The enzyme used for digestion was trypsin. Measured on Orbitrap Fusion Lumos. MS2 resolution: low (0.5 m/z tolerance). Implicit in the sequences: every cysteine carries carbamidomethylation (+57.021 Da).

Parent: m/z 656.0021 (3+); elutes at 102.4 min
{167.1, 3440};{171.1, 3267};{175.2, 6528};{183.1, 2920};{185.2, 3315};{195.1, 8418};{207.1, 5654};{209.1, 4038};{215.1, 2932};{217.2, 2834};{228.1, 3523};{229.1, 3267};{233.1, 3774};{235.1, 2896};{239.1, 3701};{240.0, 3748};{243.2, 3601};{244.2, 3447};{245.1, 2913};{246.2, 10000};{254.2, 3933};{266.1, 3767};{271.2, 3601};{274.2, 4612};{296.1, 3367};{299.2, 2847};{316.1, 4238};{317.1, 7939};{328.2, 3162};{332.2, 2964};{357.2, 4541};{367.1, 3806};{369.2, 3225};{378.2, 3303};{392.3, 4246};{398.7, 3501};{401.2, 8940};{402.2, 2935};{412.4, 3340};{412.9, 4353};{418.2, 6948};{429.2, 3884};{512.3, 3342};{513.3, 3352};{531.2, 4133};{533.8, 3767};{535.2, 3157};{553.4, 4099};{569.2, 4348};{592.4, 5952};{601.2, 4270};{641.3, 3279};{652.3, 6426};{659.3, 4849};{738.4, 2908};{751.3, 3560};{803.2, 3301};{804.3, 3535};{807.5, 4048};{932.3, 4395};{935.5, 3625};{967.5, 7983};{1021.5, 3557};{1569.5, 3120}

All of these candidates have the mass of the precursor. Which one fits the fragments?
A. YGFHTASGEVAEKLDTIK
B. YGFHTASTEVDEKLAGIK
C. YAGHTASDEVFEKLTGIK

C: YAGHTASDEVFEKLTGIK. Tally of matched b and y ions: 2 for A, 2 for B and 13 for C.

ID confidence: 0.99
Matched peaks: 317.1: y3+ | 418.2: y4+ | 207.1: a2+ | 659.3: y6+ | 932.3: b9+ | 601.2: b6+ | 531.2: y5+ | 429.2: b4+ | 266.1: y5++ or b5++ | 935.5: y8+ | 513.3: y14+++ or y5-H2O+ | 803.2: b8+ | 215.1: b4++ | 235.1: b2+ | 299.2: y3-H2O+ | 217.2: b2-H2O+